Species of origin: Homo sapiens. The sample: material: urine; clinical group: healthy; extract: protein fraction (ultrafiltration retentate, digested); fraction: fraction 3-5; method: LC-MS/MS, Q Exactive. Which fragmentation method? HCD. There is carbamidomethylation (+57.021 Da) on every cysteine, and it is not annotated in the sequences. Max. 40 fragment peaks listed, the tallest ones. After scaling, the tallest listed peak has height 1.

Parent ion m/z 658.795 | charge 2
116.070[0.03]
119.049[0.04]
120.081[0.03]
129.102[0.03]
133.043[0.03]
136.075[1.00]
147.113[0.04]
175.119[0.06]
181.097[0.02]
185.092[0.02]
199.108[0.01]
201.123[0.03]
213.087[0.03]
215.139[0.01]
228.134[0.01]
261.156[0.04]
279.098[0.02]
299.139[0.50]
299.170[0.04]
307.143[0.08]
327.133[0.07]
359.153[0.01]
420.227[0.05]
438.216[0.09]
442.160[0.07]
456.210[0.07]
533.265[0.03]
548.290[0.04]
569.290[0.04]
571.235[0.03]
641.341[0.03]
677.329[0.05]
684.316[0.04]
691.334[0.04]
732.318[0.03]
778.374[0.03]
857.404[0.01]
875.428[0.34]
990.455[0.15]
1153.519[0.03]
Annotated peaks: y1-H2O 129.102, imm C(cam) 133.043, imm Y 136.075, y1 147.113, internal-PT-H2O 181.097, internal-DP-CO 185.092, internal-PT 199.108, internal-DP 213.087, internal-YD 279.098, a2 299.139, y2 307.143, b2 327.133, internal-TEQ 359.153, y3 420.227, y7++ 438.216, b3 442.160, internal-PTEQ 456.210, y4 548.290, internal-PTEQI 569.290, y5 677.329, y6 778.374, y7 875.428, y8 990.455, y9 1153.519
Call: YYDPTEQICK [secure]
PTMs: only the fixed ones; Elemental formula: C58H85N13O20S; Monoisotopic mass: 1315.5755 Da; Matched intensity: 84%; Backbone bonds with an ion: 9 of 9; Protein: Kunitz-type protease inhibitor 1 (SPINT1, O43278); Organism: Homo sapiens; Residues whose order the peaks leave open: none